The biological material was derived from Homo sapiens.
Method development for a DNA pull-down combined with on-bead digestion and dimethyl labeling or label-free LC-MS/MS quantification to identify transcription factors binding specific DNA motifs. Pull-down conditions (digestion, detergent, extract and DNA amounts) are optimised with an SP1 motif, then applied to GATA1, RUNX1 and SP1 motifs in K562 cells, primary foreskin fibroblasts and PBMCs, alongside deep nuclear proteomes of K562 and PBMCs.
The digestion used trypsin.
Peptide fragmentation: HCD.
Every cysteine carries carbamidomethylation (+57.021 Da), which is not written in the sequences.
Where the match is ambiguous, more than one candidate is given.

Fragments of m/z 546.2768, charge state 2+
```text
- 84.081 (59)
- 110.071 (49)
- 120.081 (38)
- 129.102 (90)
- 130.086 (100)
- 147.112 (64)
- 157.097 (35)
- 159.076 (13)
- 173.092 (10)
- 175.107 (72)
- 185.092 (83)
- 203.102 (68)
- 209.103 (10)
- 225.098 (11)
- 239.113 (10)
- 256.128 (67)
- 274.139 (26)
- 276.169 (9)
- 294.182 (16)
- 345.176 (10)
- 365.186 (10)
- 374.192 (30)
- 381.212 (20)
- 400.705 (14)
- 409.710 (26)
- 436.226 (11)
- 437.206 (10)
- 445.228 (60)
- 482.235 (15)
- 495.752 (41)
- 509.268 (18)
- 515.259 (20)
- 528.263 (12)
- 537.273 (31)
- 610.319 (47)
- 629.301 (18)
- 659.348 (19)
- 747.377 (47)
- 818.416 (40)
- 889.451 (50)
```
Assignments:
- 147.112: y(1)+
- 294.182: y(2)+
- 381.212: y(3)+
- 509.268: y(4)+
- 610.319: y(5)+
- 747.377: y(6)+
- 374.192: y(6)++
- 818.416: y(7)+
- 409.710: y(7)++
- 889.451: y(8)+
- 445.228: y(8)++
- 495.752: y(9)++
- 203.102: b(2)+
- 274.139: b(3)+
- 345.176: b(4)+
- 482.235: b(5)+
- 129.102: y(1)-H2O+
- 130.086: y(1)-NH3+
- 276.169: y(2)-H2O+
- 365.186: y(6)-H2O++
- 400.705: y(7)-H2O++
- 436.226: y(8)-H2O++
- 185.092: b(2)-H2O+
- 256.128: b(3)-H2O+
- 175.107: a(2)+
- 537.273: p-H2O++
- 173.092: internal TA
- 209.103: internal AH
- 239.113: internal HT
- 84.081: immonium K-NH3
- 110.071: immonium H
- 120.081: immonium F
Best match: TTAAHTQSFK (0.99)
Mods: none
Formula: C47H74N14O16
From protein: MAX gene-associated protein (MGA, Q8IWI9)
Position in protein: 2369-2378
Taxon: Homo sapiens
Observed mass: 1090.539 Da
Order not shown by the fragments: none